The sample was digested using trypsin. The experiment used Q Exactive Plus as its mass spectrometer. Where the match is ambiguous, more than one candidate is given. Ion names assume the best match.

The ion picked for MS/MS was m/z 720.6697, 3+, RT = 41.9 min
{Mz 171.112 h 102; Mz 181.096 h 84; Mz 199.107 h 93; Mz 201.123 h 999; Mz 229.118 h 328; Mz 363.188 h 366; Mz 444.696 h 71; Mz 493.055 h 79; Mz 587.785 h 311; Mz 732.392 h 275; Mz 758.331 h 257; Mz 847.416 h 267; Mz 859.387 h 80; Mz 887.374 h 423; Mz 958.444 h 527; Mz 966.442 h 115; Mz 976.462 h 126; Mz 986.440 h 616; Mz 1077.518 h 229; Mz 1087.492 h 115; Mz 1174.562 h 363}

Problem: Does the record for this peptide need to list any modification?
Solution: No modifications to list.

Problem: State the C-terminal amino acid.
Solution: Lysine (K).

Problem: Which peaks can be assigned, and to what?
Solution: 171.11 [internal PT-CO], 181.10 [internal PT-H2O], 199.11 [internal PT], 201.12 [a2], 229.12 [b2], 363.19 [y3], 587.79 [y11(2+)], 732.39 [y7], 758.33 [b6], 847.42 [y8], 887.37 [b7], 958.44 [y9-H2O], 966.44 [y17(2+)], 976.46 [y9], 986.44 [b8], 1077.52 [y10], 1174.56 [y11]

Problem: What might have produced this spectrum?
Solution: {"DLEEDREVPTEDGQALSEK": "99%"}

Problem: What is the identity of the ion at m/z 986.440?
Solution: For m/z 986.440, the assignment is b8: the first 8 residues (DLEEDREV), charge 1+.

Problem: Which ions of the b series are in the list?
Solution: b2, b6, b7 and b8.

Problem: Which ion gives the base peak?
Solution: The m/z 201.123 peak is a2, meaning the first 2 residues (DL), charge 1+, minus CO.